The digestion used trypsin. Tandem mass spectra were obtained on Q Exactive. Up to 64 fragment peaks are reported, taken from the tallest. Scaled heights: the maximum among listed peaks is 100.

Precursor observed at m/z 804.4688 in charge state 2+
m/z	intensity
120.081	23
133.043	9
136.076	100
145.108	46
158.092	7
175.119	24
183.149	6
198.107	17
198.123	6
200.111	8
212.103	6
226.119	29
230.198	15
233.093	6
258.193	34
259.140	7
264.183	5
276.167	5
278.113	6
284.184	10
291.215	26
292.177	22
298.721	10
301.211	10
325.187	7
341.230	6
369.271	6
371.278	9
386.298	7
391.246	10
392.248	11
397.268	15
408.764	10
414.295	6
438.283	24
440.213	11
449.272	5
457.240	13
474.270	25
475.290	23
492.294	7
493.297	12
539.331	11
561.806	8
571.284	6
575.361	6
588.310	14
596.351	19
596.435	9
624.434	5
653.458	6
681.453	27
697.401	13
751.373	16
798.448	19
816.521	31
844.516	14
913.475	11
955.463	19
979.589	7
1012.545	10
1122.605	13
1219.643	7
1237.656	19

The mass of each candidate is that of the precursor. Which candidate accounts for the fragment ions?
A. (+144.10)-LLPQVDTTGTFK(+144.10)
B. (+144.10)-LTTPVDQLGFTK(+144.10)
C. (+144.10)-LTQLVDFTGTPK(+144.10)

A.

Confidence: very high, 99%
Fragment matches: whole tag 145.108, b1 258.193, y1 291.215, y2 438.283, imm(F) 120.081, y4 596.351, y10 1237.656, y6 798.448, a1 230.198, y7++ 457.240, y5 697.401, y7 913.475, y3 539.331, internal PQVD 440.213, y8 1012.545, b2 371.278, internal PQV 325.187, y10-H2O 1219.643